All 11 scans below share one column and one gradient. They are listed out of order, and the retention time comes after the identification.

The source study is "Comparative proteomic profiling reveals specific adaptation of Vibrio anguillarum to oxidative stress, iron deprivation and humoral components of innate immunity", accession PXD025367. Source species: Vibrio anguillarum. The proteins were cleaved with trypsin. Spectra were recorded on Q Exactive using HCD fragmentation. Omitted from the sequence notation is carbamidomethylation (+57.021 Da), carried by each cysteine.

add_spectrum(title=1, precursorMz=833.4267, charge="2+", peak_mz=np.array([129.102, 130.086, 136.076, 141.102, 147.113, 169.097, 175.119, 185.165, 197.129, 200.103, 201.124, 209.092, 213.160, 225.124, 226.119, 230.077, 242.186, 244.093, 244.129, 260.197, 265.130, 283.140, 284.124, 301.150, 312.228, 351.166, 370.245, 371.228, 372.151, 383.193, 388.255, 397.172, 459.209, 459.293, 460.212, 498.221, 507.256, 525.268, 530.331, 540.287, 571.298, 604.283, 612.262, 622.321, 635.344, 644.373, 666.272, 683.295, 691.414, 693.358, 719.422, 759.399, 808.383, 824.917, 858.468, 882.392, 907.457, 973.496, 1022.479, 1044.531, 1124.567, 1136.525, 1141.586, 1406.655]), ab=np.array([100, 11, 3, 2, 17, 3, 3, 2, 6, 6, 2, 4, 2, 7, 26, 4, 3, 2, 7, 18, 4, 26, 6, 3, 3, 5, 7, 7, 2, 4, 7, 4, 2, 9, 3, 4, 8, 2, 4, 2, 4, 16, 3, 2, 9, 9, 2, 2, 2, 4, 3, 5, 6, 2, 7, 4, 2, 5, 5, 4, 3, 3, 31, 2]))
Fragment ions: 129.102 [y1-H2O], 130.086 [y1-NH3], 141.102 [internal PA-CO], 147.113 [y1], 169.097 [internal PA], 197.129 [a2], 200.103 [internal AQ], 225.124 [b2], 230.077 [internal DN], 242.186 [y2-H2O], 244.129 [internal DK], 260.197 [y2], 284.124 [internal PAD], 301.150 [internal GDK], 370.245 [y3-H2O], 371.228 [y3-NH3], 372.151 [internal DNAA], 383.193 [internal PADV], 388.255 [y3], 397.172 [b4], 459.293 [y4], 498.221 [internal PADVD], 507.256 [b5-H2O], 525.268 [b5], 530.331 [y5], 571.298 [y11++], 604.283 [b12++], 612.262 [internal PADVDN], 622.321 [b6], 635.344 [y12++], 644.373 [y6], 693.358 [b7], 759.399 [y7], 808.383 [b8], 824.917 [precursor-NH3++], 858.468 [y8], 907.457 [b9], 973.496 [y9], 1022.479 [b10], 1044.531 [y10], 1124.567 [y11-NH3], 1136.525 [b11], 1141.586 [y11], 1406.655 [b14]
Top candidate: [Gln->pyro-Glu]-QLGDKPADVDNAAQLK
Estimated confidence: confident
Retention time: 20.1 min

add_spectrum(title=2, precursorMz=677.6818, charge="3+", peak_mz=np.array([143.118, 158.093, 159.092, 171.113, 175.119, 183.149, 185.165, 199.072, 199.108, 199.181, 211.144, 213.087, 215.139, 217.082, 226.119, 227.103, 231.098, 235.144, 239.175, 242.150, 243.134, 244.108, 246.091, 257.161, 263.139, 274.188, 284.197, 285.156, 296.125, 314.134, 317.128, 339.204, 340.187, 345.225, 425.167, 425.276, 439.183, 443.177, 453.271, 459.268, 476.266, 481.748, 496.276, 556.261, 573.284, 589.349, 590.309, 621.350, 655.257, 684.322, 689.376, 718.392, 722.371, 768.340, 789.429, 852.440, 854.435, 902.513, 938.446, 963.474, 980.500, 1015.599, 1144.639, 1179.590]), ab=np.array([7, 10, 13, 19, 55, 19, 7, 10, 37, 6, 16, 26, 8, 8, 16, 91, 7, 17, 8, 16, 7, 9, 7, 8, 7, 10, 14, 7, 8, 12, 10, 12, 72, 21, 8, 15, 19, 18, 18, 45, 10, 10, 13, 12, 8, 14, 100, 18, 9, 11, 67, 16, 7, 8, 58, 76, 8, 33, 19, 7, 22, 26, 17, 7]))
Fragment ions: 143.118 [a2], 158.093 [y1-NH3], 171.113 [b2], 175.119 [y1], 257.161 [y2-NH3], 274.188 [y2], 284.197 [b3], 285.156 [internal NAV], 296.125 [internal PES-H2O], 314.134 [internal PES], 317.128 [internal MNA], 345.225 [y3], 439.183 [internal PDPE], 443.177 [internal PESE], 459.268 [y4], 496.276 [b5], 556.261 [internal PESEL], 573.284 [y5-NH3], 590.309 [y5], 655.257 [internal PDPESE], 684.322 [internal PESELQ], 689.376 [y6], 722.371 [b7], 852.440 [y7], 938.446 [b9], 963.474 [y8-NH3], 980.500 [y8], 1179.590 [b11]
Top candidate: IGLPDPESELQYVMNAVR
Estimated confidence: confident
Retention time: 61.5 min

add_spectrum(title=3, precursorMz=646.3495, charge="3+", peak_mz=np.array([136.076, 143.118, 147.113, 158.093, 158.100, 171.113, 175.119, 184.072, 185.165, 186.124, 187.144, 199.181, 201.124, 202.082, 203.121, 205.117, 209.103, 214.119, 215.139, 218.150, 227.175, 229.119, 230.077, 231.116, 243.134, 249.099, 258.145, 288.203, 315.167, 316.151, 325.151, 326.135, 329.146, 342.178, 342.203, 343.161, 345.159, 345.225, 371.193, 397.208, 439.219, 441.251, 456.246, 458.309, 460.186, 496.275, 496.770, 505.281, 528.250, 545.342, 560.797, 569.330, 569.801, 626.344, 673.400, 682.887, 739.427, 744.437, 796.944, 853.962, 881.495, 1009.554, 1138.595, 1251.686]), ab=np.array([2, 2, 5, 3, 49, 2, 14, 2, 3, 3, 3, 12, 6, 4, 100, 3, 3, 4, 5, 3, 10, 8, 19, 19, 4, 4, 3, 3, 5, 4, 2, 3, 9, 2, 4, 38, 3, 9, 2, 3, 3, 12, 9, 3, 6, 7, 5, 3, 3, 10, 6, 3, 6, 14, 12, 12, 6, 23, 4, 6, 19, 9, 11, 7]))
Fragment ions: 143.118 [internal LG-CO], 158.093 [y1-NH3], 171.113 [internal LG], 175.119 [y1], 186.124 [internal VN-CO], 199.181 [internal LL-CO], 201.124 [internal SL], 202.082 [internal ND-CO], 203.121 [a2], 209.103 [internal HA], 214.119 [internal VN], 215.139 [internal LE-CO], 227.175 [internal LL], 229.119 [internal DL], 230.077 [internal ND], 231.116 [b2], 243.134 [internal LE], 258.145 [internal SLG], 288.203 [y2], 329.146 [internal VND], 342.203 [internal DLL], 343.161 [internal NDL], 345.159 [b3], 345.225 [y3], 371.193 [internal LEQ], 441.251 [y8++], 456.246 [internal NDLL], 458.309 [y4], 460.186 [b4], 496.275 [y9-H2O++], 496.770 [y9-NH3++], 505.281 [y9++], 545.342 [y5], 560.797 [y10-H2O++], 569.801 [y10++], 626.344 [y11++], 673.400 [y6], 682.887 [y12++], 739.427 [y13++], 744.437 [y7], 796.944 [y14++], 853.962 [y15++], 881.495 [y8], 1009.554 [y9], 1138.595 [y10], 1251.686 [y11]
Top candidate: MVNDLLLEQHAQSLGLR
Estimated confidence: confident
Retention time: 30.0 min

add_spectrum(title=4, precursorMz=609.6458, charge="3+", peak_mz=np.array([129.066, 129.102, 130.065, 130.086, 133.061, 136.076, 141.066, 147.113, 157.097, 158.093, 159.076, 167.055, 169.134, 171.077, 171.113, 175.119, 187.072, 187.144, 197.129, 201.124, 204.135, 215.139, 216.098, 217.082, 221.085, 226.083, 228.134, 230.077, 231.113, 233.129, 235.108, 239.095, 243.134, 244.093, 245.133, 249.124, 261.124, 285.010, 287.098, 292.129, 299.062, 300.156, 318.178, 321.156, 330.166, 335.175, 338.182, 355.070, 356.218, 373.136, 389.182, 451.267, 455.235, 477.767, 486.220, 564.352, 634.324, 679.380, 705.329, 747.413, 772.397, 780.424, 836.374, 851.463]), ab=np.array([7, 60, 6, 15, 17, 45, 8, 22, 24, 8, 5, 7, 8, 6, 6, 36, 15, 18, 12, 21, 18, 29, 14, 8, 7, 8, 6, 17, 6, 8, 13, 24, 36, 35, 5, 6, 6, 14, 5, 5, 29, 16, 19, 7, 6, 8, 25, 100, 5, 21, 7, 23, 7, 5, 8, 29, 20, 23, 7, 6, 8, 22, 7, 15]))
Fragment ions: 136.076 [immonium Y], 158.093 [y1-NH3], 175.119 [y1], 216.098 [a2], 226.083 [b2-H2O], 244.093 [b2], 321.156 [y2-NH3], 330.166 [internal TDL], 338.182 [y2], 373.136 [b3], 451.267 [y3], 486.220 [b4], 564.352 [y4], 679.380 [y5], 780.424 [y6], 851.463 [y7]
Top candidate: NEELFTLEATDLLYR
Estimated confidence: confident
Retention time: 51.3 min

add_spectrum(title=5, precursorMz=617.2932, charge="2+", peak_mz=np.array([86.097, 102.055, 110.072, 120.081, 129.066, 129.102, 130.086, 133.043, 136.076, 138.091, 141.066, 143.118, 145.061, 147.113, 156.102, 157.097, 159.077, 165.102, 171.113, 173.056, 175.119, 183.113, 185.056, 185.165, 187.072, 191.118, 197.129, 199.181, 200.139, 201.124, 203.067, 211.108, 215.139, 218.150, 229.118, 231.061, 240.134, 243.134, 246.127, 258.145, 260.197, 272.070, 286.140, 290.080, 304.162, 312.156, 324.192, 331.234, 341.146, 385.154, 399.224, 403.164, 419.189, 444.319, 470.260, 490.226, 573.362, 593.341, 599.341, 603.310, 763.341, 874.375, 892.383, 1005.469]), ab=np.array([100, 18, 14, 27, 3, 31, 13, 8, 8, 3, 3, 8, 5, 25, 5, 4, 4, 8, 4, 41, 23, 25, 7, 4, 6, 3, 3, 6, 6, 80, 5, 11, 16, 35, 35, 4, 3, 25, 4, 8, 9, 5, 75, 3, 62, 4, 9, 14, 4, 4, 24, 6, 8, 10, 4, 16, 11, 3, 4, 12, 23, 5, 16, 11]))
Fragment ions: 86.097 [immonium L/I], 102.055 [a1], 133.043 [immonium C(cam)], 159.077 [internal AD-CO], 175.119 [y1], 187.072 [internal AD], 201.124 [a2], 211.108 [b2-H2O], 215.139 [internal LE-CO], 229.118 [b2], 243.134 [internal LE], 272.070 [internal EC-H2O], 290.080 [internal EC], 304.162 [y2], 324.192 [b3-H2O], 385.154 [internal LEC-H2O], 403.164 [internal LEC], 419.189 [y3], 490.226 [y4], 603.310 [y5], 763.341 [y6], 874.375 [y7-H2O], 892.383 [y7], 1005.469 [y8]
Top candidate: EVLECLADER
Estimated confidence: confident
Retention time: 20.4 min

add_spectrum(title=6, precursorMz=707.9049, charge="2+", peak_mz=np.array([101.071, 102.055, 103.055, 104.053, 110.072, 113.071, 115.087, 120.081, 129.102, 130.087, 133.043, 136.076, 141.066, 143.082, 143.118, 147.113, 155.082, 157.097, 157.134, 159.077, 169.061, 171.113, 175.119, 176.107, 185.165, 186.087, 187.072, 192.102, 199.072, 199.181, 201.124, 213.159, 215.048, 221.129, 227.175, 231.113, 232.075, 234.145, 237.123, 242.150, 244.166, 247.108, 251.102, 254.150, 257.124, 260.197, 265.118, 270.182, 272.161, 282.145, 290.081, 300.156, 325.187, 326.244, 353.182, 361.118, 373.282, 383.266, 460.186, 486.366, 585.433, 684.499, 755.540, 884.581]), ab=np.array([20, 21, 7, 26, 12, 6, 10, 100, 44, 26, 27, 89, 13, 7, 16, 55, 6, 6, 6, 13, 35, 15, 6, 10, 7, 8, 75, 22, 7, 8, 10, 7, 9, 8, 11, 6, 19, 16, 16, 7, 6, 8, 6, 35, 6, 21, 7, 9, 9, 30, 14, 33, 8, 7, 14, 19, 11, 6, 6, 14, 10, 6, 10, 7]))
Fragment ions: 102.055 [a1], 129.102 [y1-H2O], 130.087 [y1-NH3], 133.043 [immonium C(cam)], 147.113 [y1], 159.077 [a2], 169.061 [b2-H2O], 187.072 [b2], 242.150 [internal GIA], 260.197 [y2], 270.182 [internal AVV], 272.161 [a3], 282.145 [b3-H2O], 300.156 [b3], 326.244 [internal VLL], 353.182 [b4-H2O], 361.118 [internal ACE], 373.282 [y3], 383.266 [internal AVVL], 460.186 [internal CEAV], 486.366 [y4], 585.433 [y5], 684.499 [y6], 755.540 [y7], 884.581 [y8]
Top candidate: EGIACEAVVLLIK
Estimated confidence: confident
Retention time: 44.2 min

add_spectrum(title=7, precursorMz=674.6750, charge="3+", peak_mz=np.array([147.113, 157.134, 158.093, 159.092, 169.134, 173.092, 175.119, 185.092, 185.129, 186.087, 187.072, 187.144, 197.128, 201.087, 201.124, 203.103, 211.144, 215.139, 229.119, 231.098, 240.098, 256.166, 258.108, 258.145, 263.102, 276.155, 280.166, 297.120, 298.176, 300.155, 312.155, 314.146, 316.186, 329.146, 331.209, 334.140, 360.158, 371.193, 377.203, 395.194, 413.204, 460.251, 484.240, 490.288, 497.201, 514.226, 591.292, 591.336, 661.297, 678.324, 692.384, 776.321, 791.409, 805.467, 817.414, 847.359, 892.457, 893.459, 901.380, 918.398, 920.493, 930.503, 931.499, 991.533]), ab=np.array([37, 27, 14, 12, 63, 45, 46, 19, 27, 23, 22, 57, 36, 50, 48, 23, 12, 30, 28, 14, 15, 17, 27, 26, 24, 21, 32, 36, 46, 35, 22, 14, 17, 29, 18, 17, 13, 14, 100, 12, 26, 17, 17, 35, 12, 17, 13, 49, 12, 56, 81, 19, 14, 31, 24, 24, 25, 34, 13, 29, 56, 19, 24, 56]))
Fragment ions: 147.113 [y1], 173.092 [a2], 201.087 [b2], 256.166 [internal AAL], 258.108 [internal DAA], 258.145 [y2-H2O], 276.155 [y2], 298.176 [internal LTT-H2O], 300.155 [internal LAD], 314.146 [internal QGQ], 316.186 [internal LTT], 329.146 [b3], 334.140 [internal FDA], 371.193 [internal DAAL], 377.203 [y3], 490.288 [y4], 497.201 [b5-NH3], 514.226 [b5], 591.336 [y5], 661.297 [b6], 692.384 [y6], 776.321 [b7], 805.467 [y7], 847.359 [b8], 918.398 [b9], 920.493 [y8], 991.533 [y9]
Top candidate: AEQGQFDAALADLTTITEK
Estimated confidence: confident
Looks chimeric with: KLDTIMDIPVTISMEVGR, 3+, precursor 673.36. Ions: 175.119 [y1], 331.209 [y3], 460.251 [y4], 591.292 [y5], 678.324 [y6], 791.409 [y7], 817.414 [b7], 892.457 [y8], 930.503 [b8]
Retention time: 46.6 min

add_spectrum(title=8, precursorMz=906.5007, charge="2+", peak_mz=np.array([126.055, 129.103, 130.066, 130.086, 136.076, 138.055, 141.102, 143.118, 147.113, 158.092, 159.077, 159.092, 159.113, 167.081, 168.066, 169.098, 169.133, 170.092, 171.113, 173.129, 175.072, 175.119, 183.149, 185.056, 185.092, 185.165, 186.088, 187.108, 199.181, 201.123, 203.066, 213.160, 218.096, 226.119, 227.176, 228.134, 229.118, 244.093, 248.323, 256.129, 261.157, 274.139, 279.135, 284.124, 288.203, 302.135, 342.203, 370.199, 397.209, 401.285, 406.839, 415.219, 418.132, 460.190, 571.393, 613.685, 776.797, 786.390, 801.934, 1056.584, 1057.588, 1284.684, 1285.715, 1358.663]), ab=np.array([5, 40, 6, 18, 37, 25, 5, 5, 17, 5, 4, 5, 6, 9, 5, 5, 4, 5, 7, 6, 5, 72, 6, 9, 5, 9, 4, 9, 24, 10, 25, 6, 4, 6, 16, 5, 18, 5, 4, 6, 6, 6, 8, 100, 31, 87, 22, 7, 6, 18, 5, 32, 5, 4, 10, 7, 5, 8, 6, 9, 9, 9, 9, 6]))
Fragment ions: 143.118 [internal LG-CO], 158.092 [y1-NH3], 159.113 [internal SV-CO], 169.098 [internal SV-H2O], 171.113 [internal LG], 175.072 [a2], 175.119 [y1], 185.056 [b2-H2O], 185.165 [internal VI-CO], 186.088 [internal NA], 187.108 [internal SV], 199.181 [internal IL-CO], 201.123 [internal LD-CO], 203.066 [b2], 213.160 [internal VI], 227.176 [internal IL], 229.118 [internal LD], 274.139 [a3], 284.124 [b3-H2O], 288.203 [y2], 302.135 [b3], 342.203 [internal ILD], 397.209 [b4-H2O], 401.285 [y3], 415.219 [b4], 571.393 [y5], 1056.584 [y10], 1057.588 [y10 isotope], 1284.684 [y12]
Top candidate: DSVILDLGNNAEAVILR
Estimated confidence: confident
Retention time: 55.1 min

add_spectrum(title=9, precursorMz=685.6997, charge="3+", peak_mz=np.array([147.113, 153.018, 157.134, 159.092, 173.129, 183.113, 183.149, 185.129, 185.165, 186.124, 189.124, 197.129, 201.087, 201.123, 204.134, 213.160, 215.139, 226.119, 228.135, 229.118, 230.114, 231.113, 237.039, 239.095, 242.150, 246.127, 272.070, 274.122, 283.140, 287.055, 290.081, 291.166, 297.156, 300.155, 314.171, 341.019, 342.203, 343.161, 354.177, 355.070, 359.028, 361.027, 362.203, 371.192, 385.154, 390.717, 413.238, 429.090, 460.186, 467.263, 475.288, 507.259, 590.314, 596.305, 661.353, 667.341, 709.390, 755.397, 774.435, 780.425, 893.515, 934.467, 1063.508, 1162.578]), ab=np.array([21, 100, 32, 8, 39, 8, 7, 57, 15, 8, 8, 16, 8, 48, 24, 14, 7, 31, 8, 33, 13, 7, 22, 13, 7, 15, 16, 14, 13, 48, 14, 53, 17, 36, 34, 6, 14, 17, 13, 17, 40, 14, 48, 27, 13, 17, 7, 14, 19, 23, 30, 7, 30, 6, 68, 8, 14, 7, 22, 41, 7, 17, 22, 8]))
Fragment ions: 147.113 [y1], 157.134 [a2], 185.129 [b2], 186.124 [y2-H2O], 204.134 [y2], 283.140 [internal GPQ], 291.166 [y3], 297.156 [internal PQA], 300.155 [internal ELG], 314.171 [b3], 342.203 [internal LVE], 354.177 [internal GPQA], 362.203 [y4], 371.192 [internal AELG], 413.238 [internal ALVE], 460.186 [internal CIAD], 475.288 [y5], 590.314 [y6], 661.353 [y7], 709.390 [b7], 774.435 [y8], 780.425 [b8], 893.515 [b9], 934.467 [y9], 1063.508 [y10], 1162.578 [y11]
Top candidate: LAELGPQALVECIADIASGK
Estimated confidence: confident
Retention time: 66.5 min

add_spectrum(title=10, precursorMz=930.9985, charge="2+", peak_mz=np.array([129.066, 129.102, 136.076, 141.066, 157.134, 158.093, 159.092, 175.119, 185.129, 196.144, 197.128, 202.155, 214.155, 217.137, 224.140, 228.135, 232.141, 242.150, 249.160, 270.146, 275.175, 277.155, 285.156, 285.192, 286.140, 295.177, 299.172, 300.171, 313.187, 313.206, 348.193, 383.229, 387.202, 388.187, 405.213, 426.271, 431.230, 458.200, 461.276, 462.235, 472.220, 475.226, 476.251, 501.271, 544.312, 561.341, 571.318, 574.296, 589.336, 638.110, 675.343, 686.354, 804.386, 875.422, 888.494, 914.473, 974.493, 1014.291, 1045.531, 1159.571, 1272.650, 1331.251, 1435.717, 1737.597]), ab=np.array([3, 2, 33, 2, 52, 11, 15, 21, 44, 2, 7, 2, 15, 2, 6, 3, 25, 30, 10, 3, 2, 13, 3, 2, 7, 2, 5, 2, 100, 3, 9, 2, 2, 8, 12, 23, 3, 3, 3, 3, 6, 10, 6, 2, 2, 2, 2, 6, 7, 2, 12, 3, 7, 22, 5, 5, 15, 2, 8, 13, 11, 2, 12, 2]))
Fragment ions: 136.076 [immonium Y], 157.134 [a2], 158.093 [y1-NH3], 175.119 [y1], 185.129 [b2], 214.155 [internal IQ-CO], 228.135 [internal LN], 232.141 [y2], 242.150 [internal IQ], 249.160 [internal LY-CO], 277.155 [internal LY], 285.156 [internal NAV], 285.192 [a3], 295.177 [b3-H2O], 299.172 [internal LNA], 313.187 [b3], 405.213 [internal QLY], 426.271 [b4], 458.200 [y4-NH3], 462.235 [internal YLNA], 475.226 [y4], 561.341 [a5], 574.296 [y5], 589.336 [b5], 675.343 [y6], 804.386 [y7], 875.422 [y8], 974.493 [y9], 1045.531 [y10], 1159.571 [y11], 1272.650 [y12], 1435.717 [y13]
Top candidate: AIQLYLNAVAETVNEGR
Estimated confidence: confident
Retention time: 41.7 min

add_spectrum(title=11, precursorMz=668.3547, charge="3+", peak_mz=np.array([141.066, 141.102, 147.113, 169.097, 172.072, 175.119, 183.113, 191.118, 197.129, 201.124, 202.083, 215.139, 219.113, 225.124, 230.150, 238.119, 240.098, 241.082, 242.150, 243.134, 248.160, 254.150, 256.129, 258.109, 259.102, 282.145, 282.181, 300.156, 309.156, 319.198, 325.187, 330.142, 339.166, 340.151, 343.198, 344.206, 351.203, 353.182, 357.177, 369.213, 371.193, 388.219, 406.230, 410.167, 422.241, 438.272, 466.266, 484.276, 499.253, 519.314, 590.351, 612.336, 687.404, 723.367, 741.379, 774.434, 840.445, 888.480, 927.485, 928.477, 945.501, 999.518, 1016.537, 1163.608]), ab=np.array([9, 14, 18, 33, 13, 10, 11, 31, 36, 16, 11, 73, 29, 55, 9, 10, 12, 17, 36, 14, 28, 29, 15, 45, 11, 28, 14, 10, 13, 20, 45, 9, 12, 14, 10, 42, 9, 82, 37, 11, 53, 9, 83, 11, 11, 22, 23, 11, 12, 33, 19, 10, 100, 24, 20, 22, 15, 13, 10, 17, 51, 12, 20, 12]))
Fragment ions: 141.102 [internal PA-CO], 147.113 [y1], 169.097 [internal PA], 172.072 [internal GN], 183.113 [internal IS-H2O], 191.118 [internal FA-CO], 201.124 [internal IS], 202.083 [internal NS], 215.139 [a2], 219.113 [internal FA], 225.124 [b2-H2O], 230.150 [y2-H2O], 238.119 [internal SPA-H2O], 240.098 [internal QE-H2O], 242.150 [internal IQ], 243.134 [b2], 248.160 [y2], 256.129 [internal SPA], 258.109 [internal QE], 259.102 [internal GNS], 282.145 [b3-H2O], 282.181 [internal PAI], 300.156 [b3], 319.198 [y3], 330.142 [internal AGNS], 339.166 [internal QEV-H2O], 343.198 [a4], 344.206 [y7++], 353.182 [b4-H2O], 357.177 [internal QEV], 369.213 [internal SPAI], 371.193 [b4], 388.219 [y4-H2O], 406.230 [y4], 466.266 [b5-H2O], 484.276 [b5], 519.314 [y5], 590.351 [y6], 612.336 [b6], 687.404 [y7], 723.367 [b7-H2O], 741.379 [b7], 774.434 [y8], 840.445 [b8], 888.480 [y9], 927.485 [y10-H2O], 928.477 [y10-NH3], 945.501 [y10], 999.518 [y11-NH3], 1016.537 [y11], 1163.608 [y12]
Top candidate: ELGAIQEVFAGNSPAISATK
Estimated confidence: confident
Retention time: 38.4 min